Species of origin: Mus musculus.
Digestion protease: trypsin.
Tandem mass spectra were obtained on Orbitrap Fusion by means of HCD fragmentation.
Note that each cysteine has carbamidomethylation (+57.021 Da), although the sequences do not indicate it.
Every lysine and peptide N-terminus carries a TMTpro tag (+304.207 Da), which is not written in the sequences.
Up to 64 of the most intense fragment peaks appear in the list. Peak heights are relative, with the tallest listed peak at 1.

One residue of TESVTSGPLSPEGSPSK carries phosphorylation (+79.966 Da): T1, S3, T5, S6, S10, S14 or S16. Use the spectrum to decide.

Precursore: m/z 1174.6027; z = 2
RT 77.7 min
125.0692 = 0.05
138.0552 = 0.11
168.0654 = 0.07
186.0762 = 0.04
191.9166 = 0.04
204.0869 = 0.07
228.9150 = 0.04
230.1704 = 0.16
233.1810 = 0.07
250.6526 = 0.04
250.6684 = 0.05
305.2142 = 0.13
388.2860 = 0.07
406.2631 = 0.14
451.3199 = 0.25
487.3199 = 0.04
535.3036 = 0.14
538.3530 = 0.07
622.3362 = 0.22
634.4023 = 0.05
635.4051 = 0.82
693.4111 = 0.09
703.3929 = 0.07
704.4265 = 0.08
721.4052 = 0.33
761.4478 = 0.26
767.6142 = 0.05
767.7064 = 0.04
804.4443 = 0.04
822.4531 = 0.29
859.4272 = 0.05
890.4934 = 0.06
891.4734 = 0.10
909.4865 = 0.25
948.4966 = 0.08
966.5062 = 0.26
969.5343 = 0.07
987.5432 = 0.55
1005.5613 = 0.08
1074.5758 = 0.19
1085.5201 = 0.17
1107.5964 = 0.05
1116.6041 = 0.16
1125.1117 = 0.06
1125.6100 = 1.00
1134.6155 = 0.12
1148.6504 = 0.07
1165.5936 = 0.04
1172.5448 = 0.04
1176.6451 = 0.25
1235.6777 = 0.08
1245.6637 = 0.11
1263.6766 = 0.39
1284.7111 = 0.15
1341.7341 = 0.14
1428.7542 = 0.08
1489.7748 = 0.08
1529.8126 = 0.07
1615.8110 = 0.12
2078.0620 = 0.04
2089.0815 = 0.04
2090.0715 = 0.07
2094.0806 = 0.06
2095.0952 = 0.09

The modified residue is S14: TESVTSGPLSPEGS(ph)PSK. S14 fits y2 at 538.3530 and y3 at 635.4051; the alternative, S16, fails to. y7 at 1085.5201, b10 at 1263.6766 and b12 at 1489.7748 can be matched with the modification on S14, but not with it on S10. The signal assigned to b6 at 909.4865, b7 at 966.5062 and b10 at 1263.6766 is compatible with S14 and not with S6.

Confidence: confident, 99%
Assignments: cleaved tag (305.2142) | b1 (406.2631) | y1 (451.3199) | b2 (535.3036) | y2 (538.3530) | b3 (622.3362) | y3 (635.4051) | a4 (693.4111) | b4-H2O (703.3929) | y4-H3PO4 (704.4265) | b4 (721.4052) | y5-H3PO4 (761.4478) | b5-H2O (804.4443) | b5 (822.4531) | y5 (859.4272) | y6-H3PO4 (890.4934) | b6-H2O (891.4734) | b6 (909.4865) | b7-H2O (948.4966) | b7 (966.5062) | y7-H3PO4 (987.5432) | y8-H3PO4 (1074.5758) | y7 (1085.5201) | parent-H3PO4²⁺ (1125.6100) | a9 (1148.6504) | parent-H2O²⁺ (1165.5936) | y8 (1172.5448) | b9 (1176.6451) | a10 (1235.6777) | b10-H2O (1245.6637) | b10 (1263.6766) | y10-H3PO4 (1284.7111) | y11-H3PO4 (1341.7341) | y12-H3PO4 (1428.7542) | b12 (1489.7748) | y13-H3PO4 (1529.8126) | b14-H3PO4 (1615.8110)